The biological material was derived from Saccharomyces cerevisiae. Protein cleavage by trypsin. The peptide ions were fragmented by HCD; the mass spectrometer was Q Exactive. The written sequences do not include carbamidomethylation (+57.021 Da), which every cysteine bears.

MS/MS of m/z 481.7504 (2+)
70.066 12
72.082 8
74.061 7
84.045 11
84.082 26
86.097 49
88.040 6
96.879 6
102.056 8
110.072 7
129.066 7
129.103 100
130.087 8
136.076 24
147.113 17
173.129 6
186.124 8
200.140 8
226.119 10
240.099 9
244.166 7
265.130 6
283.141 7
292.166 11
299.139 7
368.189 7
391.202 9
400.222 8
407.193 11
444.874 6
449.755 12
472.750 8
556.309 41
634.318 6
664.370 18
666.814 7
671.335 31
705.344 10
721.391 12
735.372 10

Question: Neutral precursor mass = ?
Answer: Subtract 1.00728 from the m/z and multiply the result by 2: 961.486 Da.

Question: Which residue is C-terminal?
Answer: Lysine, written K.

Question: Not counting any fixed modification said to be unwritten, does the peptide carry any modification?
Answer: No modification to report.

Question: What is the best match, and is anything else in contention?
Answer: YKDPQSPK
Assignment confidence: 99%
Not ruled out: n/a

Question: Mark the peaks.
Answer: 70.07 = immonium P, 84.05 = immonium Q-NH3, 84.08 = immonium K-NH3, 88.04 = immonium D, 129.10 = y1-H2O+, 130.09 = y1-NH3+, 136.08 = immonium Y, 147.11 = y1+, 244.17 = y2+, 292.17 = b2+, 400.22 = y7++, 407.19 = b3+, 472.75 = parent-H2O++, 556.31 = y5+, 671.34 = y6+

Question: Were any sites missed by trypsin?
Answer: Yes, 1: after K2.